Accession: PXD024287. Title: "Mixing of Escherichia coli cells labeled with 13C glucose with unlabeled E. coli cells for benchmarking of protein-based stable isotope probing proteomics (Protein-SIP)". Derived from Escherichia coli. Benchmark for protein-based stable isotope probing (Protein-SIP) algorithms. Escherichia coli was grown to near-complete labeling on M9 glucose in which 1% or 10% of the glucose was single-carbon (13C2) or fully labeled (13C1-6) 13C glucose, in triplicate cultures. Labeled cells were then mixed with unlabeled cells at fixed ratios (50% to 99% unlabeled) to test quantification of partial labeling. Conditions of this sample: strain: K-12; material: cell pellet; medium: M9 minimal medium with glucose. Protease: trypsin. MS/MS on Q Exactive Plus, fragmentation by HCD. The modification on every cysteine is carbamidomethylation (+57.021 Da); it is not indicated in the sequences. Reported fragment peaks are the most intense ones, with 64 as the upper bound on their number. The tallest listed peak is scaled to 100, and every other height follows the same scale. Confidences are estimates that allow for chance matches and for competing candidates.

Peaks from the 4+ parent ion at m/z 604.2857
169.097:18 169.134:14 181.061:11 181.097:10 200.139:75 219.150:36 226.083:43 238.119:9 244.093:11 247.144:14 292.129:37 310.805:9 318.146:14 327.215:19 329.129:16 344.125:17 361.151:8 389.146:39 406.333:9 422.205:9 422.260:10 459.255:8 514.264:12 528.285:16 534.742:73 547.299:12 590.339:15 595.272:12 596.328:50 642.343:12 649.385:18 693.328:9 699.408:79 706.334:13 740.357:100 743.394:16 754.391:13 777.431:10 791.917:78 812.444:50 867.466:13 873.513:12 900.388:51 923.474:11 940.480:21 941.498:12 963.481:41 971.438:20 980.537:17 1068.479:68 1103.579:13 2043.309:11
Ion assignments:
- b2-H2O, 226.08
- b2, 244.09
- internal PGY, 318.15
- internal GIR, 327.22
- internal PAC, 329.13
- b3-H2O, 389.15
- b7-H2O^2, 422.21
- y4, 514.26
- y9^2, 534.74
- y6, 740.36
- y7, 900.39
- y9, 1068.48
Likeliest peptide: ENYQGIRPAPGYPACPEHTEK
Probability: 90%
Formula: C105H156N30O34S
Explained intensity: 35%
Backbone bonds with an ion: 5 of 20
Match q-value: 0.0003
Order not fixed by the main ion series: E1-N2, Y3-Y12, P13-A14, P16-E17, H18-K21